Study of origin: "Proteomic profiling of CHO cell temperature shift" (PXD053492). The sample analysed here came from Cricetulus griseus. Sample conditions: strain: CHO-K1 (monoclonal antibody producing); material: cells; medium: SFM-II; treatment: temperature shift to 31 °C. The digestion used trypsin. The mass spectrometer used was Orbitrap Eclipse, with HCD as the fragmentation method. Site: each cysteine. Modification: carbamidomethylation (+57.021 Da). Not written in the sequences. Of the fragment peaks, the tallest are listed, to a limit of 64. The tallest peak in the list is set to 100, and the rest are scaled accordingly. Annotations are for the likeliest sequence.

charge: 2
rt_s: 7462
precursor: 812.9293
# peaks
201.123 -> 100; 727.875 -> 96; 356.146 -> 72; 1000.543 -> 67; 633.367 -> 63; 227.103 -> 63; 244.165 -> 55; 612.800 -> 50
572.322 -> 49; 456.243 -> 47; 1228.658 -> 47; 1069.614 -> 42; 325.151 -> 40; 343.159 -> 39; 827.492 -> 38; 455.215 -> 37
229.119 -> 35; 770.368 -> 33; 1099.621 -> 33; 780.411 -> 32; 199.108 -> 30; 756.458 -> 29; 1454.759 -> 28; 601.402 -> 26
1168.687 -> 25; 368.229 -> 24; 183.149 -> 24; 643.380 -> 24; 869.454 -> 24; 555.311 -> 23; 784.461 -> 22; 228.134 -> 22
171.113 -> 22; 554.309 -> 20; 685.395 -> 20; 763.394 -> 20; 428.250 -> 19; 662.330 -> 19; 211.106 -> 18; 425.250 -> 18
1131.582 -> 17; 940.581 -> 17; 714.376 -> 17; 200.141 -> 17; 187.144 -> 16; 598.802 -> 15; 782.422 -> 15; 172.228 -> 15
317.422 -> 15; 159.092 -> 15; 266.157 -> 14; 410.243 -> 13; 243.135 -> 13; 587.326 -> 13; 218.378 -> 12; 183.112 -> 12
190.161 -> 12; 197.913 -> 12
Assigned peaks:
727.88: y13^2
356.15: internal-PEE
1000.54: y9
572.32: y5
1228.66: y11
455.22: internal-PEEV
1099.62: y10
1454.76: y13
368.23: y3
784.46: y7
171.11: b2
685.40: y6
763.39: y14^2
425.25: y4
Shortlist:
1. VAPEEVSEVIFGHVL 99%
Error: -4.2 ppm
Intensity explained: 32%
Backbone bonds with an ion: 10 of 14
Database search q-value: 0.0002
Precursor neutral mass: 1623.844 Da
Residues the ladder does not order: P3-E4, S7-E8, H13-L15